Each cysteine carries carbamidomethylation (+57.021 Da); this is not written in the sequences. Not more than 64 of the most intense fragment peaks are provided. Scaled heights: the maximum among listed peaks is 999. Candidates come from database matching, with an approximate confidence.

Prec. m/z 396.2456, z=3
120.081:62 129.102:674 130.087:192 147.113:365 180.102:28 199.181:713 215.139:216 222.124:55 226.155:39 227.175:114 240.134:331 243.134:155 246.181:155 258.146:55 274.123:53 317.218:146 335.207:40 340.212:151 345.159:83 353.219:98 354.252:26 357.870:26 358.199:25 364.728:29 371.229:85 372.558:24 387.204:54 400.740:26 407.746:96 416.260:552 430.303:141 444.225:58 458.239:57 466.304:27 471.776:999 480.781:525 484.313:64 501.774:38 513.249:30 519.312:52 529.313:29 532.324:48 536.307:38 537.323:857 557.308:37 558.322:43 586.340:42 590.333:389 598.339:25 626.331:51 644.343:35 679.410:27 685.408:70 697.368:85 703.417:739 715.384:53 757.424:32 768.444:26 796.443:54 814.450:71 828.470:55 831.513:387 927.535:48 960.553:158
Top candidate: IIEKLCLAVK
Estimated confidence: 99%
Formula: C54H99N13O14S; Monoisotopic mass: 1185.7155 Da; Precursor mass error: -0.5 ppm; Share of listed intensity explained: 85%; Neutral mass: 1185.715 Da; Order not shown by the fragments: none
Fragment matches: y1-18 129.10 | y1-17 130.09 | y1 147.11 | a2 199.18 | int IE-28 215.14 | b2 227.18 | int EK-18 240.13 | int IE 243.13 | y2 246.18 | int EK 258.15 | int LC 274.12 | y3 317.22 | int CLA 345.16 | int IEK-18 353.22 | int IEK 371.23 | int LCL 387.20 | y7-17^2 407.75 | y7^2 416.26 | y4 430.30 | int CLAV 444.23 | b4-18 466.30 | y8-18^2 471.78 | y8^2 480.78 | b4 484.31 | y9^2 537.32 | y5 590.33 | y6 703.42 | b6 757.42 | y7 831.51 | y8 960.55

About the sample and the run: The sample: run type: standard. Note that fragmentation was by HCD. The peptides are synthetic standards.